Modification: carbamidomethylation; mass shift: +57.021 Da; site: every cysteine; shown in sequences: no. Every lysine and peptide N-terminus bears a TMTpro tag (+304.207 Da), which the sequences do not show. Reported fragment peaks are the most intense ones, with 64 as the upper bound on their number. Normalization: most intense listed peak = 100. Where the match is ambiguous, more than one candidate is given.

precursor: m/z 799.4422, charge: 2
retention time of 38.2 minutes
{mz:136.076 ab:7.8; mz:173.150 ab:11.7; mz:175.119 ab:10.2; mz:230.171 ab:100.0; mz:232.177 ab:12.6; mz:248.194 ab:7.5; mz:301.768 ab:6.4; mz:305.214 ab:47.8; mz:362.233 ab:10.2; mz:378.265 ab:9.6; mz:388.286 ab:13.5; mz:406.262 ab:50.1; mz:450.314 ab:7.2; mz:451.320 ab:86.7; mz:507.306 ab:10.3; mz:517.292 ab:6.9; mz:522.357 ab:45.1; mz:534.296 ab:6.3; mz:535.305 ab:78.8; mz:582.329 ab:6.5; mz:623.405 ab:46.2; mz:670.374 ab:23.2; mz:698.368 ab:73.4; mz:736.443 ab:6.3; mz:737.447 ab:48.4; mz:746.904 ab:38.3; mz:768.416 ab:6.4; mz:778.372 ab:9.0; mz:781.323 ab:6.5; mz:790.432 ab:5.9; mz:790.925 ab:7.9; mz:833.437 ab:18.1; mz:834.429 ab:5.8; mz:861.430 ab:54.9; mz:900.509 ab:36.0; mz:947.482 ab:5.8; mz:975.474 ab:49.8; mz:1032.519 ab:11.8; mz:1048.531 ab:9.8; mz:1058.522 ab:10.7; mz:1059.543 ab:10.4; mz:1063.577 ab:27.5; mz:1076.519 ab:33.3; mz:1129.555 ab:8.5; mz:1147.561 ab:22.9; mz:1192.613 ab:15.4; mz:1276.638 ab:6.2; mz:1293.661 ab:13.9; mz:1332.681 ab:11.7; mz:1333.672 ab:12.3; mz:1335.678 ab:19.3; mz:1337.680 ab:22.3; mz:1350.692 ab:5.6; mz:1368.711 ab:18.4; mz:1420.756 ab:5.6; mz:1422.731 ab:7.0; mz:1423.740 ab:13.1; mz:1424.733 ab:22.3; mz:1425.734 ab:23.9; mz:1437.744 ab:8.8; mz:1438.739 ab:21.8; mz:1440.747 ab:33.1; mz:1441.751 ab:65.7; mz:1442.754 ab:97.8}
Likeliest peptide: TEYYNTAK 99%
Chemical formula: C60[13C]14H114N12[15N]4O22
Monoisotopic mass: 1596.8645 Da
Intensity explained: 54%
Bond coverage: 7 of 7
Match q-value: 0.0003
Neutral mass: 1596.870 Da
Order not shown by the fragments: none
Identified fragments: 136.076 is immonium Y, 305.214 is intact tag, 378.265 is a1, 406.262 is b1, 451.320 is y1, 507.306 is a2, 517.292 is b2-H2O, 522.357 is y2, 535.305 is b2, 623.405 is y3, 670.374 is a3, 698.368 is b3, 737.447 is y4, 790.432 is precursor-H2O(2+), 790.925 is precursor-NH3(2+), 833.437 is a4, 861.430 is b4, 900.509 is y5, 947.482 is a5, 975.474 is b5, 1048.531 is a6, 1063.577 is y6, 1076.519 is b6, 1129.555 is b7-H2O, 1147.561 is b7, 1192.613 is y7

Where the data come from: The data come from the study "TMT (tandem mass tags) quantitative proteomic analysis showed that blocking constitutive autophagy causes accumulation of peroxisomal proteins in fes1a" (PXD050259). Sample origin: Arabidopsis thaliana. Conditions of this sample: material: seedlings; medium: MS solid medium. The digesting enzyme was trypsin. MS2 spectra: HCD, acquired on Q Exactive HF.